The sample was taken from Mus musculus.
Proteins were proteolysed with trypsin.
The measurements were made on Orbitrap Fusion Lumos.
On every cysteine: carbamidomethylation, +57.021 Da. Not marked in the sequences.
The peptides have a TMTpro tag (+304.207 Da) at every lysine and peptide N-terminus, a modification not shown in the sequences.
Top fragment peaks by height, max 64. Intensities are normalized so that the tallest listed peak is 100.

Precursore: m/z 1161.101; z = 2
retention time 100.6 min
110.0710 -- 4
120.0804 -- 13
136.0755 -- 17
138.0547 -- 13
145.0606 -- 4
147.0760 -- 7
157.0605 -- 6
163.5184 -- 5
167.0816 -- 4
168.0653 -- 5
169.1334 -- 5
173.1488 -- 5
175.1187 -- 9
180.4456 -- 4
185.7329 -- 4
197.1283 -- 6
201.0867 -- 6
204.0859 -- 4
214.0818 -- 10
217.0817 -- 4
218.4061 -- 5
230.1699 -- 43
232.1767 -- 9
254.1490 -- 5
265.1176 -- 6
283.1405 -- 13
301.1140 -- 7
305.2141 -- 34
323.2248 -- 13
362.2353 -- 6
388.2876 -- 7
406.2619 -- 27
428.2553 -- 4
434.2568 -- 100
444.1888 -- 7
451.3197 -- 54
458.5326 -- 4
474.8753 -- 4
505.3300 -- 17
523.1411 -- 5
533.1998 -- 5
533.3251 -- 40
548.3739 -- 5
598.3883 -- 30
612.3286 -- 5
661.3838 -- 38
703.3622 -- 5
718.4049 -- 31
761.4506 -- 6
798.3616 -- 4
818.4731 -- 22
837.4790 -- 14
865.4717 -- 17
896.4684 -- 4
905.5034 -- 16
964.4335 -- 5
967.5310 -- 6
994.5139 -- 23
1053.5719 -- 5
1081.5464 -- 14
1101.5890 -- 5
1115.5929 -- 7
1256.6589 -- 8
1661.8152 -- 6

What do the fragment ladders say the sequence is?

Converting the precursor at m/z 1161.101 (2+) to neutral mass gives 2320.187 Da.

From a start of water plus a proton (19.018), the y ions read from the C-terminal end:
y1 451.3197: +432.3019 = K(+304.21)
y2 598.3883: +147.0686 = F
y3 761.4506: +163.0623 = Y
y4 818.4731: +57.0225 = G
y5 905.5034: +87.0303 = S
How far from the last y ion to MH+? 1415.69 = a stretch that the mass alone does not identify

The b series is read from the N-terminus and starts from a proton (1.007):
b1 434.2568: +433.2495 = E with the terminal +304.21
b2 533.3251: +99.0683 = V
b3 661.3838: +128.0587 = Q
b4 718.4049: +57.0211 = G
b5 865.4717: +147.0668 = F
b6 994.5139: +129.0422 = E
b7 1081.5464: +87.0325 = S

b 1081.5464 plus y 905.5034 differs from the neutral mass plus two protons by 335.15 = a stretch that the mass alone does not identify

Combined: EVQGFES{335.15}SGYFK. These steps give only the mass of each gap.

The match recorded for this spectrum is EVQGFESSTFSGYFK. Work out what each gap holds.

335.15: STF, 335.148 by calculation
Total: 2320.187 Da calculated, 2320.187 Da from the precursor.

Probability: 0.99
Fragment assignments:
F immonium 120.08
Y immonium 136.08
internal SG 145.06
internal ES 217.08
cleaved tag 305.21
a_1 406.26
b_1 434.26
y_1 451.32
a_2 505.33
b_2 533.33
y_2 598.39
b_3 661.38
b_4 718.40
y_3 761.45
y_4 818.47
a_5 837.48
b_5 865.47
y_5 905.50
b_6 994.51
b_7 1081.55